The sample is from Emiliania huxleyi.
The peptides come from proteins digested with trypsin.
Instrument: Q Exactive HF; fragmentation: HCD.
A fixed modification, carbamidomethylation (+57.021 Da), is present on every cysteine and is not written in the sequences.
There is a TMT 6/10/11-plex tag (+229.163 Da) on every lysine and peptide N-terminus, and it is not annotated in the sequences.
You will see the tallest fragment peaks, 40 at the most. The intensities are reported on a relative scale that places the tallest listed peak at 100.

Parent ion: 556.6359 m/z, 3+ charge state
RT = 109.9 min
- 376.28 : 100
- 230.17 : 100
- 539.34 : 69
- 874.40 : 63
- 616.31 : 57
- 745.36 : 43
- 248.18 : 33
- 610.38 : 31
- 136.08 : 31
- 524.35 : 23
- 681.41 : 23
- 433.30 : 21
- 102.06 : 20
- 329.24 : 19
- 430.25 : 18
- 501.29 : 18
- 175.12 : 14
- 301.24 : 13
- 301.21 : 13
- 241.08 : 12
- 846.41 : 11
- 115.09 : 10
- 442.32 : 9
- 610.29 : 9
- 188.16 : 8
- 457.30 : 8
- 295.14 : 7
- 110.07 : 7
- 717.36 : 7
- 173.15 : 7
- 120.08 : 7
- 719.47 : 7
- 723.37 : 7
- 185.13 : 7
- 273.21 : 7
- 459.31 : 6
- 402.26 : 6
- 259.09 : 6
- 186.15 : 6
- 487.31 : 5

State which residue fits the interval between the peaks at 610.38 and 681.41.
The residue matching the gap of 71.03 is alanine (A), residue mass 71.04.

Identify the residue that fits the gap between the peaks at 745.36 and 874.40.
The spacing comes out at 129.04. That corresponds to glutamate (E), residue mass 129.04.

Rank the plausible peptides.
AEADEEIAAYK
Confidence: near certain

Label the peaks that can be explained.
376.28 is y1 | 230.17 is intact tag | 539.34 is y2 | 874.40 is b6 | 616.31 is b4 | 745.36 is b5 | 610.38 is y3 | 136.08 is imm. Y | 681.41 is y4 | 102.06 is imm. E | 430.25 is b2 | 501.29 is b3 | 301.21 is b1 | 241.08 is int. EE-H2O | 846.41 is a6 | 717.36 is a5 | 185.13 is int. IA | 273.21 is a1 | 402.26 is a2 | 259.09 is int. EE